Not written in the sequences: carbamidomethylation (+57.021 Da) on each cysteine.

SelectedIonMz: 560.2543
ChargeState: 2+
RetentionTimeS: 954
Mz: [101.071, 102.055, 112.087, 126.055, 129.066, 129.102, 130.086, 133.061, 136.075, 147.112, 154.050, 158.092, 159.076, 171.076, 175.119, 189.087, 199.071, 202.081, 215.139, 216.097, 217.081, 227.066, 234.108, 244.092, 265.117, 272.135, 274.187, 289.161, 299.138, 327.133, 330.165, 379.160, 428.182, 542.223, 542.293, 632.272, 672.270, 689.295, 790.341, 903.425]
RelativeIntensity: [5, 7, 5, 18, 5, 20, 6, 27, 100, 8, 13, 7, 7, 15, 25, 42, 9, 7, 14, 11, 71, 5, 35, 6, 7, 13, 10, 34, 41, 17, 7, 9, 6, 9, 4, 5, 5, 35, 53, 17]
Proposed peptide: SEITGNNDNR
ID confidence: firm, 99%
Lower-ranked matches: none in contention
Elemental formula: C42H70N16O20; Error: -1.1 ppm; Share of listed intensity explained: 48%; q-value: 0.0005; From protein: CX domain-containing protein (Bm12733, A0A4E9F248); Organism: Brugia malayi; Measured neutral mass: 1118.494 Da; Stretches of unproven order: S1-E2, N6-D8
Fragment matches:
- y_1, 175.119
- y_2, 289.161
- y_5, 632.272
- y_6, 689.295
- y_7, 790.341
- y_8, 903.425
- b_2, 217.081
- b_3, 330.165
- y_1-NH3, 158.092
- y_2-NH3, 272.135
- y_6-NH3, 672.270
- b_2-H2O, 199.071
- a_2, 189.087
- internal TG, 159.076
- internal IT, 215.139
- imm E, 102.055
- imm R-NH3, 112.087

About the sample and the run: The origin of the sample is Brugia malayi. The study maps N-linked glycosylation sites across the proteome of the filarial parasite Brugia malayi at three host stages: adult female worms, adult male worms and microfilariae. Tryptic peptides were deglycosylated with PNGase F in 18O water, either without enrichment (total) or after Fbs1-GYR enrichment of N-glycopeptides. Each stage sample was a pooled lysate analysed in technical triplicate. Experimental condition: material: microfilariae; time: microfilariae; treatment: PNGase F deglycosylation in 18O water; extract: total tryptic peptides (no enrichment). Proteins were proteolysed with trypsin. Fragmentation: HCD; instrument: Q Exactive.